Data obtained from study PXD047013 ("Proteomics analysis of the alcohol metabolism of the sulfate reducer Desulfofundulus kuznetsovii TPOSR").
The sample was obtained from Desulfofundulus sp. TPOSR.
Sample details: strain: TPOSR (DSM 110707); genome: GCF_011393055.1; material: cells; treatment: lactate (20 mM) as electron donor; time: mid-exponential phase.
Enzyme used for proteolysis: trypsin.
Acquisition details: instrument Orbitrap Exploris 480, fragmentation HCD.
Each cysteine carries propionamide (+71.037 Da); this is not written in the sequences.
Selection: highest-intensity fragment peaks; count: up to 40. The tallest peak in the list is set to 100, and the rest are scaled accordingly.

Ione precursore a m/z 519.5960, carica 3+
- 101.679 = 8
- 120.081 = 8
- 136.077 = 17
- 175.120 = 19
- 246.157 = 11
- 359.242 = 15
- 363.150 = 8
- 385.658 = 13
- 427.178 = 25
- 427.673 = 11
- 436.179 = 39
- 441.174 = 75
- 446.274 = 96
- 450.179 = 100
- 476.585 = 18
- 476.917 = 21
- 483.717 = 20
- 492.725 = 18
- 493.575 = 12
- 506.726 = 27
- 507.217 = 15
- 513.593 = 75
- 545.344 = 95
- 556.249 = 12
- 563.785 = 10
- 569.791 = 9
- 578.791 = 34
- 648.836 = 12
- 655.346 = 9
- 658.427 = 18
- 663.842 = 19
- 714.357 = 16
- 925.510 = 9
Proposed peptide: ETGIPAYEIVSLAR, carrying a calcium ion in place of two protons (+37.947 Da) at an undetermined site, probability 90%
Precursor neutral mass: 1555.766 Da
What each peak is: immonium Y (136.077), y1 (175.120), y2 (246.157), y3 (359.242), y4 (446.274), parent-H2O^3 (513.593), y5 (545.344), y10^2 (578.791), y6 (658.427), y12^2 (663.842)